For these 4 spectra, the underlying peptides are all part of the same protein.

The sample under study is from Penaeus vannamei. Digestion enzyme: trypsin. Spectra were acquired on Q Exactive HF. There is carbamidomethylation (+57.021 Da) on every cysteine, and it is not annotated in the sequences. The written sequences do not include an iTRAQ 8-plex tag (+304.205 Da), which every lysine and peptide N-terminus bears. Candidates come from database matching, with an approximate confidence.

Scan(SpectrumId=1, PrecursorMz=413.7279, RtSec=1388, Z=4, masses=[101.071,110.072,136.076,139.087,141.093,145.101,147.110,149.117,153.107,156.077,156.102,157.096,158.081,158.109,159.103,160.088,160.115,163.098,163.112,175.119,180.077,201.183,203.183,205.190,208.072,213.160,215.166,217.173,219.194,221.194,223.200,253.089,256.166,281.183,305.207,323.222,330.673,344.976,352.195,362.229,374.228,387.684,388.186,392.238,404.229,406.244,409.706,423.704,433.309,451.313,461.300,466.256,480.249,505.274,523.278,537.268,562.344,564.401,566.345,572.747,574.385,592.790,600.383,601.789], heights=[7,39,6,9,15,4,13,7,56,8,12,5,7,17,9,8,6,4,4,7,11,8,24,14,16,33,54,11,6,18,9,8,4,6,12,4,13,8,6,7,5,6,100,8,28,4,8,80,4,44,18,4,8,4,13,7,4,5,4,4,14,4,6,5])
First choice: SMHDALNQK
Confidence in the match: very strong, 99%
Matched peaks: 451.313 -> y1, 392.238 -> b1, 523.278 -> b2, 330.673 -> b3²⁺, 388.186 -> b4²⁺, 423.704 -> b5²⁺, 480.249 -> b6²⁺, 537.268 -> b7²⁺, 562.344 -> y2-NH3, 505.274 -> b2-H2O, 592.790 -> b8-NH3²⁺, 101.071 -> imm Q, 110.072 -> imm H

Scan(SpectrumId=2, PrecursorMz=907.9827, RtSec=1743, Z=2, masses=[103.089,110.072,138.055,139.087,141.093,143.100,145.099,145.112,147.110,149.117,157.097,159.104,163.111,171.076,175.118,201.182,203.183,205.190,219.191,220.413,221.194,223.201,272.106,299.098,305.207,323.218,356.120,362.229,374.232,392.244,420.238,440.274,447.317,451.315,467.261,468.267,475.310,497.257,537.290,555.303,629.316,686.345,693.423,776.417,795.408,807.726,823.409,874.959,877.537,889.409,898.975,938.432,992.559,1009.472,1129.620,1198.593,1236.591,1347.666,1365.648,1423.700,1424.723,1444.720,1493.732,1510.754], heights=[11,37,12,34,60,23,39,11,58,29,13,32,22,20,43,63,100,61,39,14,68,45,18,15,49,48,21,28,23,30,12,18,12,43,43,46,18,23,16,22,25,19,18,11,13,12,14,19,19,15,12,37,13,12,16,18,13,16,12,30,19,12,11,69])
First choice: YSMHDALNQK
Confidence in the match: very strong, 99%
Matched peaks: 451.315 -> y1, 693.423 -> y3, 877.537 -> y5, 992.559 -> y6, 1129.620 -> y7, 1347.666 -> y9, 468.267 -> b1, 555.303 -> b2, 686.345 -> b3, 823.409 -> b4, 938.432 -> b5, 1009.472 -> b6, 1236.591 -> b8, 537.290 -> b2-H2O, 440.274 -> a1, 795.408 -> a4, 898.975 -> p-H2O²⁺, 110.072 -> imm H

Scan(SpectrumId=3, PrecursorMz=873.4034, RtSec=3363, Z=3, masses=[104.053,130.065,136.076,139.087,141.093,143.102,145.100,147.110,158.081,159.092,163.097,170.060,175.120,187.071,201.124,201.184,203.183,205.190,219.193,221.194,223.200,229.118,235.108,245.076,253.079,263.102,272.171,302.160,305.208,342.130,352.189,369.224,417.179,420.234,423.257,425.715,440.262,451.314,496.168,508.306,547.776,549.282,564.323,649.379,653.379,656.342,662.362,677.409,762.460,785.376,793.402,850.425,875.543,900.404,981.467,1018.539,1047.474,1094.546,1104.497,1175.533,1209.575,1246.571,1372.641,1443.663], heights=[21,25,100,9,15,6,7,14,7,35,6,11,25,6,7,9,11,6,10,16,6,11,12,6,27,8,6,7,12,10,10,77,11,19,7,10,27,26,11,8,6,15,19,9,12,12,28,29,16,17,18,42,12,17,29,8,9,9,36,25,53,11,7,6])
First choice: DEIMGMLDYAAGFDESEAPPR
Confidence in the match: very strong, 99%
Matched peaks: 175.120 -> y1, 272.171 -> y2, 369.224 -> y3, 440.262 -> y4, 656.342 -> y6, 785.376 -> y7, 900.404 -> y8, 1047.474 -> y9, 1104.497 -> y10, 1175.533 -> y11, 1246.571 -> y12, 420.234 -> b1, 549.282 -> b2, 662.362 -> b3, 793.402 -> b4, 850.425 -> b5, 981.467 -> b6, 1094.546 -> b7, 1209.575 -> b8, 1372.641 -> b9, 1443.663 -> b10, 201.124 -> LD-CO internal, 229.118 -> LD internal, 235.108 -> YA internal, 245.076 -> DE internal, 263.102 -> FD internal, 417.179 -> GMLD internal, 104.053 -> imm M, 136.076 -> imm Y

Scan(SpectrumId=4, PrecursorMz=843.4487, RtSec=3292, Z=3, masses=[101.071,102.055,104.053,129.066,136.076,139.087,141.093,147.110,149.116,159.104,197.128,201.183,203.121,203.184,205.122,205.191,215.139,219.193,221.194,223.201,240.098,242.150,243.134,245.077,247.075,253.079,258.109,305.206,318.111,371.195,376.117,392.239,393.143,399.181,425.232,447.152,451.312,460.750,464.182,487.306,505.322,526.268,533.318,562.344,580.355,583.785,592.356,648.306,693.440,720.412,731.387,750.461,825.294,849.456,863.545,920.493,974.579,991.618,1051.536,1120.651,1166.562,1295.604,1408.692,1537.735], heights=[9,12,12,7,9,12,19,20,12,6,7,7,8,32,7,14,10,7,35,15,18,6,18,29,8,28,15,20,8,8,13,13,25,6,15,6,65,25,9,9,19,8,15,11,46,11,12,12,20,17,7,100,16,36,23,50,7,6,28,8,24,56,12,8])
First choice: SLSQEAMDEIEQLGLEK
Confidence in the match: very strong, 99%
Matched peaks: 451.312 -> y1, 580.355 -> y2, 693.440 -> y3, 750.461 -> y4, 863.545 -> y5, 991.618 -> y6, 1120.651 -> y7, 392.239 -> b1, 505.322 -> b2, 592.356 -> b3, 720.412 -> b4, 849.456 -> b5, 920.493 -> b6, 1051.536 -> b7, 1166.562 -> b8, 1295.604 -> b9, 1408.692 -> b10, 1537.735 -> b11, 562.344 -> y2-H2O, 974.579 -> y6-NH3, 487.306 -> y6-H2O²⁺, 215.139 -> EI-CO internal, 240.098 -> QE-H2O internal, 242.150 -> QL internal, 243.134 -> EI internal, 245.077 -> DE internal, 247.075 -> MD internal, 258.109 -> QE internal, 318.111 -> AMD internal, 376.117 -> MDE internal, 447.152 -> EAMD internal, 101.071 -> imm Q, 102.055 -> imm E, 104.053 -> imm M

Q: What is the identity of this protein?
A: Peptidase M60 domain-containing protein (C7M84_018877, A0A423SGE8).

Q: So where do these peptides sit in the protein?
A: YSMHDALNQK (121-130), SMHDALNQK (122-130), DEIMGMLDYAAGFDESEAPPR (503-523), SLSQEAMDEIEQLGLEK (702-718).

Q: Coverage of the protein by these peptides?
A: 48 of the 758 residues, or 6%.